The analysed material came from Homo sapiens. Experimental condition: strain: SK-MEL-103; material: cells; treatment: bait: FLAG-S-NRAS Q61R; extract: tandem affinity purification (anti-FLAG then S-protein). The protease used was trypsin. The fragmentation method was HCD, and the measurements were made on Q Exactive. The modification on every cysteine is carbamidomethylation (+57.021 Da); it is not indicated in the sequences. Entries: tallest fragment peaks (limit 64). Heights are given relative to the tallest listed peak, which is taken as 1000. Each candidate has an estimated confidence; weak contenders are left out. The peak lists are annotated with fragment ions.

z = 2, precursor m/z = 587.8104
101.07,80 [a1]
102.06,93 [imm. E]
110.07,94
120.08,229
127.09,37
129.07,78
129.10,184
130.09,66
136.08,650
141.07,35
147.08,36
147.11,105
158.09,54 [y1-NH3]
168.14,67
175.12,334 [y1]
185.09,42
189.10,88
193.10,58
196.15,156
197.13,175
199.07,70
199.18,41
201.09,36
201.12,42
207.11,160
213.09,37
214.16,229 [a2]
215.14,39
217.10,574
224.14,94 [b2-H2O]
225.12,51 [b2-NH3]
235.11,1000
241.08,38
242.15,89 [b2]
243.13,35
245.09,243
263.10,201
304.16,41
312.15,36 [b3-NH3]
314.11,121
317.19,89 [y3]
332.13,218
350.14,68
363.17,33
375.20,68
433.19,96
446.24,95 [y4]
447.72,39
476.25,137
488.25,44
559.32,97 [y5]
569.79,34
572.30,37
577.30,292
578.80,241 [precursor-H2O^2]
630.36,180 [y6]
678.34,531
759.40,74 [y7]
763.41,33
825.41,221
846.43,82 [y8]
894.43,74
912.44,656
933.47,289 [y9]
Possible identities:
1. QLSSEALEAAR (prob. 99%)
Theoretical neutral mass: 1173.5990 Da
Share of listed intensity explained: 23%
Precursor neutral mass: 1173.606 Da
Specificity: one end was not made by the enzyme
Residues the ladder does not order: Q1-L2